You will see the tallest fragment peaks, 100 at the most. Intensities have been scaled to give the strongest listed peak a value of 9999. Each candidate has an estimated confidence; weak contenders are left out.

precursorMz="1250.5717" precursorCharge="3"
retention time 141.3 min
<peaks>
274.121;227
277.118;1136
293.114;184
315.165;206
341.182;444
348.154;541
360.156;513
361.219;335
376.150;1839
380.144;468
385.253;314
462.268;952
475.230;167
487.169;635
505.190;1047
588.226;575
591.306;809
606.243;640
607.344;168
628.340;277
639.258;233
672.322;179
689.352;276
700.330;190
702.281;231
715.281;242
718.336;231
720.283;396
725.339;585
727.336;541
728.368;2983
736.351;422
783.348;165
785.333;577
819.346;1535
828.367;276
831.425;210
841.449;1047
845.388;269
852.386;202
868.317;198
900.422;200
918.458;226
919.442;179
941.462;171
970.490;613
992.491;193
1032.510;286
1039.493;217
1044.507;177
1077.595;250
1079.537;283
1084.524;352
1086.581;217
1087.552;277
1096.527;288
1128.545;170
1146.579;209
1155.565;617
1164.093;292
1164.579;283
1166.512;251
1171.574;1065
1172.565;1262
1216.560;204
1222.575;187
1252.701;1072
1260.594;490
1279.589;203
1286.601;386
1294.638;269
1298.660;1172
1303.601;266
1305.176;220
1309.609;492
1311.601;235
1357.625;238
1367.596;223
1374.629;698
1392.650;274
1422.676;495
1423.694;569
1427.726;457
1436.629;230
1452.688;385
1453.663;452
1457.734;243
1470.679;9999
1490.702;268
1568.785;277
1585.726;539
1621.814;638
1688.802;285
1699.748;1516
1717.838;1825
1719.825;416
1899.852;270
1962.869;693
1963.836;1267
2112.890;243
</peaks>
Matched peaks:
m/z 361.219: y3 +SVR
m/z 462.268: y4 +T
m/z 591.306: y5 +E
m/z 728.368: y6 +H
m/z 841.449: y7 +I
m/z 970.490: y8 +E
m/z 1084.524: y9 +N
m/z 1171.574: y10 +S
m/z 1286.601: y11 +D
m/z 1470.679: y13 +PS
m/z 1585.726: y14 +D
m/z 1699.748: y15 +N
m/z 1899.852: y17 +SL
m/z 1422.676: y25 2+
m/z 376.150: b3 +[+42.0106]-GEF
m/z 505.190: b4 +E
m/z 606.243: b5 +T
m/z 720.283: b6 +N
m/z 819.346: b7 +V
m/z 1452.688: y13-H2O
m/z 1453.663: y13-NH3
m/z 727.336: y13-NH3 2+
m/z 588.226: b5-H2O
m/z 702.281: b6-H2O
m/z 348.154: a3
m/z 277.118: EF internal
m/z 315.165: TNV internal
m/z 341.182: PDK internal
m/z 718.336: PDKFET internal
Match: [+42.0106]-GEFETNVSNPDKFETLSLNDPSDSNEIHETSVR
Confidence in the match: 99%
Modified residues: acetylation on the N-terminus; Elemental formula: C158H241N43O63; Calculated mass: 3748.6976 Da; Error: -1.2 ppm; Matched intensity: 54%; Cleavages seen: 19 of 32; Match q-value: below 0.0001; Neutral mass: 3748.693 Da

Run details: Organism of origin: Schistosoma mansoni. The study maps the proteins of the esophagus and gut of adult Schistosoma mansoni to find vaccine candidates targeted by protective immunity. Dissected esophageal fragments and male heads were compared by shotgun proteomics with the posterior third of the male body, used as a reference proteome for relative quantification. The sample: material: male posterior third (back end); time: adult, 45 days after mouse infection; sex: male. Digested with trypsin.